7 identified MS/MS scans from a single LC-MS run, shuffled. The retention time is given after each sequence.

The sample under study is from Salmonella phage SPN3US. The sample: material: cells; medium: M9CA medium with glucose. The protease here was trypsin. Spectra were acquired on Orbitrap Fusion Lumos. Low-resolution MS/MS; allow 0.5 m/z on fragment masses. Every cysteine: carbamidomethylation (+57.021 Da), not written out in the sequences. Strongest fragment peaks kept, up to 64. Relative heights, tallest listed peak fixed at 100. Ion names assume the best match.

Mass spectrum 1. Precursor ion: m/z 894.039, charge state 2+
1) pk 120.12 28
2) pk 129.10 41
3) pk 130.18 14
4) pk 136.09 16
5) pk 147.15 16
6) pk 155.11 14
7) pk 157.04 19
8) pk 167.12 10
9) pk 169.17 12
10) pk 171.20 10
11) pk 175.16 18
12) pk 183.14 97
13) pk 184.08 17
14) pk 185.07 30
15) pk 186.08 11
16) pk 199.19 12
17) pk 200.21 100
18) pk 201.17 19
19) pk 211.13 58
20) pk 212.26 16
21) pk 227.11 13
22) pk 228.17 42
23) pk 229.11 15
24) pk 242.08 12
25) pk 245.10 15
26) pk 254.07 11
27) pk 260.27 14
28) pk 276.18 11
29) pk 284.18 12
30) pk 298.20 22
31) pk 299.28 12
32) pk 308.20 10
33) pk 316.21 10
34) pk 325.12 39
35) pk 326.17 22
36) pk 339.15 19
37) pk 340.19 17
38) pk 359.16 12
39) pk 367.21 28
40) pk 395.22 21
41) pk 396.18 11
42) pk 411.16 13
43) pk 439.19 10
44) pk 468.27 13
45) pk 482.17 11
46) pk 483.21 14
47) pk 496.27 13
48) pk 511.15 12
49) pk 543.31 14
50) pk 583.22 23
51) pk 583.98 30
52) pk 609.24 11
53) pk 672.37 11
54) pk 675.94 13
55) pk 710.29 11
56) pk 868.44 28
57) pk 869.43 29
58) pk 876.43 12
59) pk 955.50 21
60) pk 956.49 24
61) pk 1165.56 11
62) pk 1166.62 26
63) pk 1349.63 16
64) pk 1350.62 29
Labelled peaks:
147.15 → y1 +K
260.27 → y2 +I
543.31 → y5 +GIL
672.37 → y6 +E
868.44 → y8 +PV
955.50 → y9 +S
1165.56 → y11 +PL
1349.63 → y13 +PS
228.17 → b2 +NI
325.12 → b3 +P
129.10 → y1-H2O
242.08 → y2-H2O
468.27 → y4-H2O
211.13 → b2-NH3
308.20 → b3-NH3
200.21 → a2
Putative peptide: NIPIPSPLSPVEGILIK
Match probability: 99%
Recorded at 96.3 min

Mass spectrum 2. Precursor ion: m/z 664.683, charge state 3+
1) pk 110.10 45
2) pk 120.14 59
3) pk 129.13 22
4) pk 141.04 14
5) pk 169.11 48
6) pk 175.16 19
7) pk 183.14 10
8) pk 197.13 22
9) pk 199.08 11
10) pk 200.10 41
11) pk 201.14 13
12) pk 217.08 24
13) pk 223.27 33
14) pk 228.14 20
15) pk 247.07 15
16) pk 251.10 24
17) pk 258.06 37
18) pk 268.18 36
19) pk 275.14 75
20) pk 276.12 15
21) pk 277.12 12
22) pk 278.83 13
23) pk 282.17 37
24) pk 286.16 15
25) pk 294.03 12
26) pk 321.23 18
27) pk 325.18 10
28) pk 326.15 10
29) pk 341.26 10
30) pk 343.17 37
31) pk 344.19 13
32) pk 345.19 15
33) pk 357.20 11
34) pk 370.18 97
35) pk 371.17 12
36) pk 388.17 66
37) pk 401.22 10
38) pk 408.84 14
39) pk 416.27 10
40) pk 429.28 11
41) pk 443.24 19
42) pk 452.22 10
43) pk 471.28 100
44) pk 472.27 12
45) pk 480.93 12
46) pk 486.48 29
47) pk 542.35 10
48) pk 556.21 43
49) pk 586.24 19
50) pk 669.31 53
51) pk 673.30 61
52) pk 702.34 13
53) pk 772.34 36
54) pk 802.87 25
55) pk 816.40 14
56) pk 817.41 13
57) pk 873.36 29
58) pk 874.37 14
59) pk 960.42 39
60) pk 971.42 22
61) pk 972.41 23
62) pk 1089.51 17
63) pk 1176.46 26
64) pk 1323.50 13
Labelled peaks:
175.16 → y1 +R
343.17 → y3 +PA
471.28 → y4 +K
586.24 → y5 +D
673.30 → y6 +S
772.34 → y7 +V
873.36 → y8 +T
960.42 → y9 +S
480.93 → y9 2+
1089.51 → y10 +E
1176.46 → y11 +S
1323.50 → y12 +F
802.87 → y15 2+ +PAI
275.14 → b2 +HH
388.17 → b3 +I
556.21 → b5 +PA
278.83 → b5 2+
669.31 → b6 +I
816.40 → b7 +F
408.84 → b7 2+
452.22 → b8 2+ +S
228.14 → y2-H2O
325.18 → y3-H2O
326.15 → y3-NH3
370.18 → b3-H2O
247.07 → a2
110.10 → imm(H)
120.14 → imm(F)
371.17 → b3-H2O M+1
472.27 → y4 M+1
874.37 → y8 M+1
Putative peptide: HHIPAIFSESTVSDKPAR
Match probability: 99%
Recorded at 45.2 min

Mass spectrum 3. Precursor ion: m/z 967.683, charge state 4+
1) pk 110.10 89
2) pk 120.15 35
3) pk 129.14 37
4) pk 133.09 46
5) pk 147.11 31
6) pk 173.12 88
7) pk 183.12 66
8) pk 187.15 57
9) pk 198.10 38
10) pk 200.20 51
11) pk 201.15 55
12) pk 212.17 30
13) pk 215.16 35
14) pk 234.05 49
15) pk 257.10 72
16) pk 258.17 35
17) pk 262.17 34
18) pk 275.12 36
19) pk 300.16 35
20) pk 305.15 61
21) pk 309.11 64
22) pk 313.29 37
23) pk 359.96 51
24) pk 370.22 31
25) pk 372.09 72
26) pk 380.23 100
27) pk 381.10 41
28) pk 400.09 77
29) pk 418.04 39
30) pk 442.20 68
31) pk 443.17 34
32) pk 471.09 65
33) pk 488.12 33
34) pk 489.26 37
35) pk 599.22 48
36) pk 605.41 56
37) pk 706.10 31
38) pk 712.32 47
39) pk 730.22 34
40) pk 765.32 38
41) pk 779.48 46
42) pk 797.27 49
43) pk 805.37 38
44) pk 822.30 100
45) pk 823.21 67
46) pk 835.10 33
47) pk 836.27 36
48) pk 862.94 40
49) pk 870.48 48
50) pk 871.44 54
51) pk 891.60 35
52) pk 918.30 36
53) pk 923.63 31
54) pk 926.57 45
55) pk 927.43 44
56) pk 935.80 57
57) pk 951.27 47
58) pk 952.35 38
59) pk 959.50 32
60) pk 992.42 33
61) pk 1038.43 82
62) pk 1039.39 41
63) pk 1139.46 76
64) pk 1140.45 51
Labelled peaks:
147.11 → y1 +K
234.05 → y2 +S
305.15 → y3 +A
442.20 → y4 +H
605.41 → y5 +Y
765.32 → y6 +C
822.30 → y7 +G
951.27 → y8 +E
1038.43 → y9 +S
1139.46 → y10 +T
201.15 → b2 +EA
418.04 → b4 +GC
730.22 → b7 +AQL
173.12 → a2
110.10 → imm(H)
120.15 → imm(F)
823.21 → y7 M+1
1039.39 → y9 M+1
1140.45 → y10 M+1
Putative peptide: EAGCAQLFNSPVSHIHHDDNGVTIETSEGCYHASK
Match probability: 99%
Recorded at 60.1 min

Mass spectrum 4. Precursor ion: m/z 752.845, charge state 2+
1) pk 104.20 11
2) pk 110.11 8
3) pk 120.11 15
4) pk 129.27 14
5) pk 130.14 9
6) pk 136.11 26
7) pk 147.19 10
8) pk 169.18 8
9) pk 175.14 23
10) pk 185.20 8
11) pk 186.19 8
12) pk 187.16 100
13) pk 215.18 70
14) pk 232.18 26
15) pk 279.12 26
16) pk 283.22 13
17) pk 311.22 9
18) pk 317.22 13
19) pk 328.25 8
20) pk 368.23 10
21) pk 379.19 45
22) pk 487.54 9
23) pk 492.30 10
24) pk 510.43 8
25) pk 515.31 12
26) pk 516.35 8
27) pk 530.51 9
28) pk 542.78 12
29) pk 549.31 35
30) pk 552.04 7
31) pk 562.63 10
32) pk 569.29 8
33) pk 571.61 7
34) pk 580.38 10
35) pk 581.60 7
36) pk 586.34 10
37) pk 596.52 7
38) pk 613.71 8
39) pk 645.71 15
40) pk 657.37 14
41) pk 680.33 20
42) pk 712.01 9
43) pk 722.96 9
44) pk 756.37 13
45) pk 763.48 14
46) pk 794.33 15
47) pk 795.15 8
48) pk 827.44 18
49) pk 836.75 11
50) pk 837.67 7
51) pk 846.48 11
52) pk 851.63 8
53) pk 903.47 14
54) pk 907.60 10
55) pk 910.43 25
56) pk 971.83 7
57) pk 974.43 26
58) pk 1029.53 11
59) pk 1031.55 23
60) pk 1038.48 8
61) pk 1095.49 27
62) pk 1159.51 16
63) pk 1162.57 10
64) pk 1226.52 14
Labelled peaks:
175.14 → y1 +R
232.18 → y2 +G
379.19 → y3 +F
492.30 → y4 +I
549.31 → y5 +G
680.33 → y6 +M
827.44 → y7 +M[Oxidation]
974.43 → y8 +M[Oxidation]
552.04 → y9 2+ +Q
1159.51 → y10 +G
580.38 → y10 2+
645.71 → y11 2+ +M
215.18 → b2 +TL
328.25 → b3-H2O
187.16 → a2
104.20 → imm(M)
120.11 → imm(F)
Putative peptide: TLMGQM[Oxidation]M[Oxidation]MGIFGR
Match probability: 95%
Recorded at 73.4 min

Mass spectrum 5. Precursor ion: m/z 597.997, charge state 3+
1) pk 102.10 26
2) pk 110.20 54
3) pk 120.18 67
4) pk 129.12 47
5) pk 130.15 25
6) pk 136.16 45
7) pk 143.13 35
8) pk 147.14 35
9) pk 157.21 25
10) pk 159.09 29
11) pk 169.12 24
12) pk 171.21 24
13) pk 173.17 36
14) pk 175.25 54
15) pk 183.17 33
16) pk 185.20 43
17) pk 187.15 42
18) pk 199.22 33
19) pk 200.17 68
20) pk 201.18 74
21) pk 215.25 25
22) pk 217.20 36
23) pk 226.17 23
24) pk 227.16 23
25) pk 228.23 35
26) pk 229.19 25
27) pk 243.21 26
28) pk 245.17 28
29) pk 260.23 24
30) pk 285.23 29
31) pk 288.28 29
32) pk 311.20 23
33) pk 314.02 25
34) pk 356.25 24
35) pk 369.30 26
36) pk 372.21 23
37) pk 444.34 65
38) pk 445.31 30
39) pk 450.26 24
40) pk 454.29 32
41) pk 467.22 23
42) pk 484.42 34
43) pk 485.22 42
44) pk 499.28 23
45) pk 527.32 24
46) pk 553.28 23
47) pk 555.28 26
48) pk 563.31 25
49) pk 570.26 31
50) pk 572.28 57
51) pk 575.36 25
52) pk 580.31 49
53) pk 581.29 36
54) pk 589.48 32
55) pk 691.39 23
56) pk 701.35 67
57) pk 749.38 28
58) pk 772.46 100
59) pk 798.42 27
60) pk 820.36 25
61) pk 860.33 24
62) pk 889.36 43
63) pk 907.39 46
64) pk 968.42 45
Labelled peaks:
175.25 → y1 +R
288.28 → y2 +L
444.34 → y4 +GV
572.28 → y5 +Q
701.35 → y6 +E
772.46 → y7 +A
143.13 → b2 +AA
200.17 → b3 +G
450.26 → b5 +LH
563.31 → b6 +L
691.39 → b7 +Q
820.36 → b8 +E
907.39 → b9 +S
454.29 → b9 2+
369.30 → y3-H2O
555.28 → y5-NH3
285.23 → a4
157.21 → y1-H2O or b4 2+
110.20 → imm(H)
Putative peptide: AAGLHLQESIAEQGVLR
Match probability: 99%
Recorded at 88.7 min

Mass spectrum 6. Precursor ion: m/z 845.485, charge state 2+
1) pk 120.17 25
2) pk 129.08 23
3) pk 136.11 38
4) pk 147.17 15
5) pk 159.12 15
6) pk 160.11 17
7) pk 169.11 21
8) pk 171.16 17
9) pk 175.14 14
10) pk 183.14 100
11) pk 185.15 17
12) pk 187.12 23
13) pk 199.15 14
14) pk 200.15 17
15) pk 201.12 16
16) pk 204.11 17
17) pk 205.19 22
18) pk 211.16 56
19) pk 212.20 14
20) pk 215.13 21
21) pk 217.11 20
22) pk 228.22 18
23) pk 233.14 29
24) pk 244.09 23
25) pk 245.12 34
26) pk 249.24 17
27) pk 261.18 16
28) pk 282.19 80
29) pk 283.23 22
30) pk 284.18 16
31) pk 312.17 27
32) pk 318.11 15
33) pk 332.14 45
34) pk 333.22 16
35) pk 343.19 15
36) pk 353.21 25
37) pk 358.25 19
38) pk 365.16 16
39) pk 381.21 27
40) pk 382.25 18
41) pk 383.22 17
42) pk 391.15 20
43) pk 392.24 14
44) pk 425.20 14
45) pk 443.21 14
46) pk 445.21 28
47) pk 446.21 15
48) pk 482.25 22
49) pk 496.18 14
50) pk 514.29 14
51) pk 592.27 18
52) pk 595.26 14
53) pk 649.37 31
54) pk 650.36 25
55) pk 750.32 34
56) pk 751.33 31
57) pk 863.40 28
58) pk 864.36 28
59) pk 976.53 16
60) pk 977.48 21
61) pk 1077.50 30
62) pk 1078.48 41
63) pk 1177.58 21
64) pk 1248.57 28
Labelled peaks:
147.17 → y1 +K
204.11 → y2 +G
332.14 → y4 +GA
445.21 → y5 +L
592.27 → y6 +F
649.37 → y7 +G
750.32 → y8 +T
863.40 → y9 +L
976.53 → y10 +L
1077.50 → y11 +T
233.14 → b2 +MT
443.21 → b4 +PI
514.29 → b5 +A
129.08 → y1-H2O
312.17 → b3-H2O
425.20 → b4-H2O
496.18 → b5-H2O
595.26 → b6-H2O
120.17 → imm(F)
Putative peptide: MTPIAVTLLTGFLGAGK
Match probability: 99%
Recorded at 116.0 min

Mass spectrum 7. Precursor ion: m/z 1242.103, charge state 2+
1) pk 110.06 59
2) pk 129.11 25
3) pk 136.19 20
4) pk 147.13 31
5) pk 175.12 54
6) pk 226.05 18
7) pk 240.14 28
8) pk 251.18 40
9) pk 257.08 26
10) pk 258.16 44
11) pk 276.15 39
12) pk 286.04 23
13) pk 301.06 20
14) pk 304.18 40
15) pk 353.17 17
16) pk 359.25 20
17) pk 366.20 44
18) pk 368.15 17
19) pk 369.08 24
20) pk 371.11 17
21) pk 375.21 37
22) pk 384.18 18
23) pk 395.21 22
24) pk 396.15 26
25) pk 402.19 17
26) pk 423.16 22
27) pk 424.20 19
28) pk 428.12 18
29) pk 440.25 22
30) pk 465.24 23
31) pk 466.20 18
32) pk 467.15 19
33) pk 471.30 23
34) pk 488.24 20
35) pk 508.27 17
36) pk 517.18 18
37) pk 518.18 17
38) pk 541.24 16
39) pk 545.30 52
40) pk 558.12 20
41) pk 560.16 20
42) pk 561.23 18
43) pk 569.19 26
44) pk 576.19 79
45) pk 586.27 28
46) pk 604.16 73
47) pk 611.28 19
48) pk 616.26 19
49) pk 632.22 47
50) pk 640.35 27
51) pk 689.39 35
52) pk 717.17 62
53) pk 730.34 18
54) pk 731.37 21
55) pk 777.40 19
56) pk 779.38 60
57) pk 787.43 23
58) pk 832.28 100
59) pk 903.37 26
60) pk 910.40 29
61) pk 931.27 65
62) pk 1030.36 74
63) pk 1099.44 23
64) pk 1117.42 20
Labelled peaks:
147.13 → y1 +K
375.21 → y3 +VE
488.24 → y4 +L
545.30 → y5 +G
632.22 → y6 +S
779.38 → y7 +F
910.40 → y8 +M
304.18 → b3 +AMT
467.15 → b4 +Y
604.16 → b5 +H
717.17 → b6 +L
832.28 → b7 +D
931.27 → b8 +V
1030.36 → b9 +V
1117.42 → b10 +S
129.11 → y1-H2O
471.30 → y4-NH3
286.04 → b3-H2O
586.27 → b5-H2O
1099.44 → b10-H2O
175.12 → a2
576.19 → a5
903.37 → a8
276.15 → y2 or a3
110.06 → imm(H)
136.19 → imm(Y)
Putative peptide: AMTYHLDVVSAEQQMFSGLVEK
Match probability: 99%
Recorded at 92.0 min